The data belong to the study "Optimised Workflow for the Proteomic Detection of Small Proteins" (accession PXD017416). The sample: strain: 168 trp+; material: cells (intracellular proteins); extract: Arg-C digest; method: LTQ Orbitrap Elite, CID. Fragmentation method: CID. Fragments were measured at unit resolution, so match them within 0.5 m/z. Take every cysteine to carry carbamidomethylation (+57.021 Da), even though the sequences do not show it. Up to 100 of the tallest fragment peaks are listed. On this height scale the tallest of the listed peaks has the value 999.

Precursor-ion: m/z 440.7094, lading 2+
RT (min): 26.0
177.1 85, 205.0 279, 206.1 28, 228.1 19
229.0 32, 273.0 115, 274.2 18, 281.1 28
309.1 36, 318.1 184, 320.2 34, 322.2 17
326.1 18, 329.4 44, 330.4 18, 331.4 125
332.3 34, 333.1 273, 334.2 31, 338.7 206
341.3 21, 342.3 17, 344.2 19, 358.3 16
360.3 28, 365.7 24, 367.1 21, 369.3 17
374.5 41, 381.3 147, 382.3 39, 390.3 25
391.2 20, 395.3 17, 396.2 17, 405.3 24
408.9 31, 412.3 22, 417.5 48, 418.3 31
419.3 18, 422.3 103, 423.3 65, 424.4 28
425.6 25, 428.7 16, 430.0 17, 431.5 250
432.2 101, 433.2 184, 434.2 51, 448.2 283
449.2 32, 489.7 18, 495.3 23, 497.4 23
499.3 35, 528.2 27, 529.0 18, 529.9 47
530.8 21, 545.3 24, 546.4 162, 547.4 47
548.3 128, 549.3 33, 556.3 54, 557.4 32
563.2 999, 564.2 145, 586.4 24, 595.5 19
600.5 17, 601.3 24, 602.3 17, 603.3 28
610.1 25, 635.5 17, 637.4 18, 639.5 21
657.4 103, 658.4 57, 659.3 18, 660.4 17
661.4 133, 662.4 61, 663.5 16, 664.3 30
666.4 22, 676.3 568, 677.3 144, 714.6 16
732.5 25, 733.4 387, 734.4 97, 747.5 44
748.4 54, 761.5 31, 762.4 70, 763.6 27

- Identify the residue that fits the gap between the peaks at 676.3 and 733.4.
  For a gap of 57.1, the match is glycine (G), with residue mass 57.0.

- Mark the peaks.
  y3 +GRT = 333.1, y4 +D = 448.2, y5 +D = 563.2, y6 +L = 676.3, y6²⁺ = 338.7, y7 +G = 733.4, b2 +FG = 205.0, b3 +L = 318.1, b4 +D = 433.2, b5 +D = 548.3, b7 +GR = 761.5, b7²⁺ = 381.3, y5-H2O = 545.3, a2 = 177.1, b4+i = 434.2, y4+i = 449.2, b5+i = 549.3, y5+i = 564.2, y6+i = 677.3, y7+i = 734.4

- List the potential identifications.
  1) FGLDDGRT	0.99

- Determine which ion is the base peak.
  The signal at m/z 563.2 is annotated y5: the last 5 residues (DDGRT), charge 1+.